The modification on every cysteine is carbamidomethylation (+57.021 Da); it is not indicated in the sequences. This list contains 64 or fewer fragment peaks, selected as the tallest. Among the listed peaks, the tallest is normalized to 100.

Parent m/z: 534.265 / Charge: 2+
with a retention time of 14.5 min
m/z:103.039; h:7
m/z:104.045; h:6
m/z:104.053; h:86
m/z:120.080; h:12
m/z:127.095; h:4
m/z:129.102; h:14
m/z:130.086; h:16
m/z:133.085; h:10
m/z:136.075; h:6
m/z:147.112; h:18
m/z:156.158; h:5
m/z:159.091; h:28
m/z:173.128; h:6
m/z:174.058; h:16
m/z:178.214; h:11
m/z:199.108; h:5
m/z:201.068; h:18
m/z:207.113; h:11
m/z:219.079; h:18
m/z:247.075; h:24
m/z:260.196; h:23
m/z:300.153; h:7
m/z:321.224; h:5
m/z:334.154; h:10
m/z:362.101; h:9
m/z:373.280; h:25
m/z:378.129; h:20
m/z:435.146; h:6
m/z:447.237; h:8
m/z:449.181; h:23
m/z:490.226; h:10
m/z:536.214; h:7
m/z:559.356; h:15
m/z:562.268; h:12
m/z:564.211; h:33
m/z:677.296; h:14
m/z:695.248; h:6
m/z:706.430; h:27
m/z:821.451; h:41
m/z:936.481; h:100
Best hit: MDDFWLLK [99%]
Calculated monoisotopic mass: 1066.5158 Da
Bonds covered: 7 of 7
Residues the ladder does not order: none
Marked peaks: {"104.053": "imm M", "120.080": "imm F", "129.102": "y1-H2O", "130.086": "y1-NH3", "147.112": "y1", "159.091": "imm W", "219.079": "a2", "247.075": "b2", "260.196": "y2", "334.154": "int FW", "362.101": "b3", "373.280": "y3", "378.129": "int DDF", "447.237": "int FWL", "449.181": "int DFW", "559.356": "y4", "562.268": "int DFWL", "564.211": "int DDFW", "695.248": "b5", "706.430": "y5", "821.451": "y6", "936.481": "y7"}

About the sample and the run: Digestion of the proteins employed trypsin. Instrument: Orbitrap Fusion Lumos.